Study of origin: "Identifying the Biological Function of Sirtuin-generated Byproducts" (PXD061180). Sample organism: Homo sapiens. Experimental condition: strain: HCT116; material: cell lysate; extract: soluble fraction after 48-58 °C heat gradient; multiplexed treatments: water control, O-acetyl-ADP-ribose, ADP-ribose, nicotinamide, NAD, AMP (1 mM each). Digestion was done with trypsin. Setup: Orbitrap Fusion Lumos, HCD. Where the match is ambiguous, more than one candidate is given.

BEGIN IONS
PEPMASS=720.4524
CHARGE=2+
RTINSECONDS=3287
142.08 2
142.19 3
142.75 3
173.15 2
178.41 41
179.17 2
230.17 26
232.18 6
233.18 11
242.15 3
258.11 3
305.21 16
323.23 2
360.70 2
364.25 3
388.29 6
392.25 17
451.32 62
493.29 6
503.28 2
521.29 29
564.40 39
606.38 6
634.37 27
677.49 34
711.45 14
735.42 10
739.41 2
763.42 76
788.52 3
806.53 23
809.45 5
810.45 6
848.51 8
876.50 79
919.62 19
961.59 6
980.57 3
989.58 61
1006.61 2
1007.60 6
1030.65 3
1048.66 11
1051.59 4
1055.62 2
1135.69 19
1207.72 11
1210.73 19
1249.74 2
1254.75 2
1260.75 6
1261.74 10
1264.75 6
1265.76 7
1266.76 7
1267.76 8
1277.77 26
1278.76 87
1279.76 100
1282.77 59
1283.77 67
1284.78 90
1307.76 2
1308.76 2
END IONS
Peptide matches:
- (+304.21)-SELELLK(+304.21) [50%]
- (+304.21)-SELEILK(+304.21) [50%]
These differ only by I and L, which have the same mass.
Precursor neutral mass: 1438.890 Da
Ion assignments (first sequence):
mz,ion
451.32,y(1) +K(+304.21)
564.40,y(2) +L
677.49,y(3) +L
806.53,y(4) +E
919.62,y(5) +L
1048.66,y(6) +E
392.25,b(1) +(+304.21)-S
521.29,b(2) +E
634.37,b(3) +L
763.42,b(4) +E
876.50,b(5) +L
989.58,b(6) +L
788.52,y(4)-H2O
1030.65,y(6)-H2O
503.28,b(2)-H2O
364.25,a(1)
493.29,a(2)
606.38,a(3)
735.42,a(4)
848.51,a(5)
961.59,a(6)
711.45,parent-H2O^2+
305.21,whole tag